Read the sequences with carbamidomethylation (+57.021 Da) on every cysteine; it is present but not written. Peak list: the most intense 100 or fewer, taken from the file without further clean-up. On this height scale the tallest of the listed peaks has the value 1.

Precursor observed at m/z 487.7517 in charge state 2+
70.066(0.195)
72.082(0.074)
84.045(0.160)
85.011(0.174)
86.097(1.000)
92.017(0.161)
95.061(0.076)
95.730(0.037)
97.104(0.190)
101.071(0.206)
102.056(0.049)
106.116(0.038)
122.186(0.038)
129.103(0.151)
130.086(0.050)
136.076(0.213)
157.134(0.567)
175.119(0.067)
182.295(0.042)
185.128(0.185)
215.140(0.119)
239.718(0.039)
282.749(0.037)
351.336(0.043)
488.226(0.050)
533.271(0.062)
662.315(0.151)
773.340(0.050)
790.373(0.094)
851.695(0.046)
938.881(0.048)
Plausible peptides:
1. AIQEYNAR[Label:13C(6)15N(4)]	high
PTMs: a heavy SILAC label on R8; Molecular formula: C35[13C]6H65N9[15N]4O14; Cleavages seen: 4 of 7; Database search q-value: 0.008; Neutral mass: 973.489 Da
Matched peaks:
y4	533.271
y5	662.315
b2	185.128
b7	790.373
b7-NH3	773.340
a2	157.134
immonium E-H2O	84.045
immonium L/I	86.097
immonium Q	101.071
immonium E	102.056
immonium Y	136.076

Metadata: Proteolysis: trypsin. Instrument used: Q Exactive Plus. Fragmentation used: HCD.